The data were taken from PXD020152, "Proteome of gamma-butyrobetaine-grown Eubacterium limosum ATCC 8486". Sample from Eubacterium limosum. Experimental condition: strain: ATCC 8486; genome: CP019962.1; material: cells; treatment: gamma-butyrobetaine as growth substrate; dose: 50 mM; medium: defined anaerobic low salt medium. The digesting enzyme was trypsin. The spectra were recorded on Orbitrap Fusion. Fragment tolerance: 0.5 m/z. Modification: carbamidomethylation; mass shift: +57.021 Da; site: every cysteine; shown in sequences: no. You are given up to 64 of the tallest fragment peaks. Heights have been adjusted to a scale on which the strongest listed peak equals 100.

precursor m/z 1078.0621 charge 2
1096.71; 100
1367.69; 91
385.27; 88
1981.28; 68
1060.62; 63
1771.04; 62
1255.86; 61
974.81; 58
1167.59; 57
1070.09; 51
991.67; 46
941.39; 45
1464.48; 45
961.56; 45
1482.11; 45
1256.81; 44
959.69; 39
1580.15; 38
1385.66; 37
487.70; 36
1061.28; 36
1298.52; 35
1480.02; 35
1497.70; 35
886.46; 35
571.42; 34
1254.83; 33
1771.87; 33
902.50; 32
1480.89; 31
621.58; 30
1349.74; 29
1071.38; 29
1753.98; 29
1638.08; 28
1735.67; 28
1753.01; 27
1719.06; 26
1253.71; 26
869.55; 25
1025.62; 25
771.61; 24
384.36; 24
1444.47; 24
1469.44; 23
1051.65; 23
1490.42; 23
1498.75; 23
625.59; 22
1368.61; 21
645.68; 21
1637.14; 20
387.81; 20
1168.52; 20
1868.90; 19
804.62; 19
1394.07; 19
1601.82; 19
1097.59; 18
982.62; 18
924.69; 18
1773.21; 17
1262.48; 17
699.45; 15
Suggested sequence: VCGTTGVILSAHTSLGTDPIR
Probability: 99%
Modifications: only the fixed ones
Chemical formula: C91H155N27O31S
Calculated monoisotopic mass: 2154.1103 Da
Precursor error: -0.3 ppm
Share of listed intensity explained: 42%
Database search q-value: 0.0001
Neutral mass: 2154.110 Da
Stretches of unproven order: V1-T4, T13-S14, G16-D18, P19-I20
Peaks accounted for:
1096.71; 100 y10
1367.69; 91 y13
385.27; 88 y3
1981.28; 68 b20
1060.62; 63 unassigned
1771.04; 62 b18
1255.86; 61 unassigned
974.81; 58 unassigned
1167.59; 57 y11
1070.09; 51 unassigned
991.67; 46 unassigned
941.39; 45 unassigned
1464.48; 45 unassigned
961.56; 45 unassigned
1482.11; 45 unassigned
1256.81; 44 unassigned
959.69; 39 y9
1580.15; 38 y15
1385.66; 37 unassigned
487.70; 36 unassigned
1061.28; 36 unassigned
1298.52; 35 unassigned
1480.02; 35 unassigned
1497.70; 35 b15
886.46; 35 unassigned
571.42; 34 unassigned
1254.83; 33 y12
1771.87; 33 b18 M+1
902.50; 32 unassigned
1480.89; 31 y14
621.58; 30 unassigned
1349.74; 29 y13-H2O
1071.38; 29 unassigned
1753.98; 29 b18-H2O M+1
1638.08; 28 b17-H2O
1735.67; 28 unassigned
1753.01; 27 b18-H2O
1719.06; 26 unassigned
1253.71; 26 unassigned
869.55; 25 y17(2+)
1025.62; 25 unassigned
771.61; 24 y7
384.36; 24 unassigned
1444.47; 24 unassigned
1469.44; 23 unassigned
1051.65; 23 unassigned
1490.42; 23 unassigned
1498.75; 23 b15 M+1
625.59; 22 unassigned
1368.61; 21 y13 M+1
645.68; 21 unassigned
1637.14; 20 y16
387.81; 20 unassigned
1168.52; 20 y11 M+1
1868.90; 19 unassigned
804.62; 19 unassigned
1394.07; 19 unassigned
1601.82; 19 unassigned
1097.59; 18 y10 M+1
982.62; 18 unassigned
924.69; 18 unassigned
1773.21; 17 unassigned
1262.48; 17 unassigned
699.45; 15 unassigned